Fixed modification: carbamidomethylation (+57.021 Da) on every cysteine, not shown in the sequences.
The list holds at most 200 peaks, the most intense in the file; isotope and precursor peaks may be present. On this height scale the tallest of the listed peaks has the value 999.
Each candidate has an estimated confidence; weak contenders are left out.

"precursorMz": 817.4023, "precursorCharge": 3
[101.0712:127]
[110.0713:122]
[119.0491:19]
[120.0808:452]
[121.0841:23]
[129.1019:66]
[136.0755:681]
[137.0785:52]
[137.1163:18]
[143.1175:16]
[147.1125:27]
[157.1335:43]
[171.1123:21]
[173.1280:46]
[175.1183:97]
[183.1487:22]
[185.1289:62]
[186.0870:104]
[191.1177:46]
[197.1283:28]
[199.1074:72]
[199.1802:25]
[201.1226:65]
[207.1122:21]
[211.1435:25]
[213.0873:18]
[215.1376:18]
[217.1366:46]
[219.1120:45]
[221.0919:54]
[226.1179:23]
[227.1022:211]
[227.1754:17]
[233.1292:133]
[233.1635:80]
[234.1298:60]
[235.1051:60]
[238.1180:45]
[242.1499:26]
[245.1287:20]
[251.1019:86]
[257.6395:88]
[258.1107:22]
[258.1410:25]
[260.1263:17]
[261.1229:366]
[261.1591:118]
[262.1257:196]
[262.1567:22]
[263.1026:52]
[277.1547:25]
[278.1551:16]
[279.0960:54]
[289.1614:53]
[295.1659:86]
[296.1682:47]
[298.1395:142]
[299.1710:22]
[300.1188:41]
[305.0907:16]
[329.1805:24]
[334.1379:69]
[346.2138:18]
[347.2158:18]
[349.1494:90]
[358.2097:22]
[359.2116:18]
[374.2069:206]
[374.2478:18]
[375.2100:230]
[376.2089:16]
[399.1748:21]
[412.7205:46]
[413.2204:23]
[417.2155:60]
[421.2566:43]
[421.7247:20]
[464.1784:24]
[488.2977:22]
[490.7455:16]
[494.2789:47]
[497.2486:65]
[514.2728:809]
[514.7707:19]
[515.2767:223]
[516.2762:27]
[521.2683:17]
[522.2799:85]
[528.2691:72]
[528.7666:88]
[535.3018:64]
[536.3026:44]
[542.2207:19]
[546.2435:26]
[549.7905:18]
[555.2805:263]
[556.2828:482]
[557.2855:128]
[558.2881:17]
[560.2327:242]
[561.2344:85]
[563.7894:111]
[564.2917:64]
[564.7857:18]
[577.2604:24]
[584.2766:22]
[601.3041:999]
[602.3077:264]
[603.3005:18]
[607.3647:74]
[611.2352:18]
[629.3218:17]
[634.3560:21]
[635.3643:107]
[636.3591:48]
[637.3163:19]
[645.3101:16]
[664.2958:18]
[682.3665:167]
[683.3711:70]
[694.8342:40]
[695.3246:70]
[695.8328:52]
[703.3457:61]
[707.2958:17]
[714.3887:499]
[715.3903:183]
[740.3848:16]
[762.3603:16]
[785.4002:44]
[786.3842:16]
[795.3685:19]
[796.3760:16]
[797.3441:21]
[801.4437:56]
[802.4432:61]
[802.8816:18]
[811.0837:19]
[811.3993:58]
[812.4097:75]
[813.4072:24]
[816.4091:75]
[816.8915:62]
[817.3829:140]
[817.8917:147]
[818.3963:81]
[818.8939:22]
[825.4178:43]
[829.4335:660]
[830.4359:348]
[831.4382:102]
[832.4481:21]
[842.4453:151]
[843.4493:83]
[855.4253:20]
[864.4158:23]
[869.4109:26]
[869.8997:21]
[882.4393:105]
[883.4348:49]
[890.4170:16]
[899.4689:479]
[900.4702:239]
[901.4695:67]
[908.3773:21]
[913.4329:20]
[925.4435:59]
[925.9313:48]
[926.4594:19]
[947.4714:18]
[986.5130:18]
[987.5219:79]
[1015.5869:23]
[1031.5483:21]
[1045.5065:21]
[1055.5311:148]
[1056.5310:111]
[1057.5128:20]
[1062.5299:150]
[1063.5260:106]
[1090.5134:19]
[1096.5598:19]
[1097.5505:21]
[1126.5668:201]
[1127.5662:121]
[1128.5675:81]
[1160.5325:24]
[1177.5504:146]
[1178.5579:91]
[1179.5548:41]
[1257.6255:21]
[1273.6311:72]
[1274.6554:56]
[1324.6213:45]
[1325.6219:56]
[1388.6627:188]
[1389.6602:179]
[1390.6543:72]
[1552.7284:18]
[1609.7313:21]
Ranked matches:
1. ALVHNFFPEAFDYGQLSPQNR - 99%
Elemental formula: C113H160N30O32
Calculated monoisotopic mass: 2449.1815 Da
Precursor mass error: +1.5 ppm
Protein's organism: Homo sapiens
Peak identities: 101.0712 Imm-Q, 110.0713 Imm-H, 120.0808 Imm-F, 121.0841 Imm-F M+1, 136.0755 Imm-Y, 137.0785 Imm-Y M+1, 157.1335 a2+, 173.1280 internal LS-CO, 175.1183 y1+, 185.1289 b2+, 186.0870 internal GQ, 191.1177 internal AF-CO, 199.1074 internal PE-CO, 201.1226 internal LS, 219.1120 internal AF, 221.0919 internal YG, 226.1179 internal PQ, 227.1022 internal PE, 235.1051 internal FD-CO, 242.1499 internal QL, 245.1287 internal FP, 251.1019 internal DY-CO, 257.6395 y4++, 258.1410 y4++ M+1, 263.1026 internal FD, 279.0960 internal DY, 289.1614 y2+, 298.1395 internal PEA, 299.1710 internal GQL, 329.1805 internal QLS, 334.1379 internal AFD, 349.1494 internal YGQ, 399.1748 internal HNF, 412.7205 y7-H2O++, 413.2204 y7-H2O++ M+1, 417.2155 y3+, 421.2566 b4+, 421.7247 y7++, 464.1784 internal DYGQ, 497.2486 y4-NH3+, 514.2728 y4+, 515.2767 y4+ M+1, 516.2762 y4+ M+2, 528.2691 b9++, 528.7666 b9++ M+1, 535.3018 b5+, 536.3026 b5+ M+1, 546.2435 internal HNFF, 560.2327 internal PEAFD, 561.2344 internal PEAFD M+1, 563.7894 b10++, 564.2917 b10++ M+1, 584.2766 y5-NH3+, 601.3041 y5+, 602.3077 y5+ M+1, 637.3163 b11++, 682.3665 b6+, 683.3711 b6+ M+1, 694.8342 b12++, 714.3887 y6+, 715.3903 y6+ M+1, 801.4437 a7+, 811.3993 precursor-H2O+++, 812.4097 b7-NH3+, 813.4072 b7-NH3+ M+1, 825.4178 y7-NH3+, 829.4335 b7+, 830.4359 b7+ M+1, 831.4382 b7+ M+2, 832.4481 b7+ M+3, 842.4453 y7+, 843.4493 y7+ M+1, 882.4393 y8-NH3+, 883.4348 y8-NH3+ M+1, 899.4689 y8+, 900.4702 y8+ M+1, 901.4695 y8+ M+2, 925.4435 b16++, 1045.5065 y9-NH3+, 1055.5311 b9+, 1056.5310 b9+ M+1, 1062.5299 y9+, 1063.5260 y9+ M+1, 1126.5668 b10+, 1127.5662 b10+ M+1, 1128.5675 b10+ M+2, 1160.5325 y10-NH3+, 1177.5504 y10+, 1178.5579 y10+ M+1, 1179.5548 y10+ M+2, 1273.6311 b11+, 1324.6213 y11+, 1325.6219 y11+ M+1, 1388.6627 b12+, 1389.6602 b12+ M+1, 1390.6543 b12+ M+2

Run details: The sample was prepared from Homo sapiens. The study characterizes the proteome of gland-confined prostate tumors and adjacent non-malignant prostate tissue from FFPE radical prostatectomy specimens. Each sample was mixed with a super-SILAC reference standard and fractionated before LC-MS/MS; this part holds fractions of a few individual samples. Sample details: material: FFPE prostate tissue; method: super-SILAC spike-in, SAX fractionation, Q Exactive. These are HCD spectra.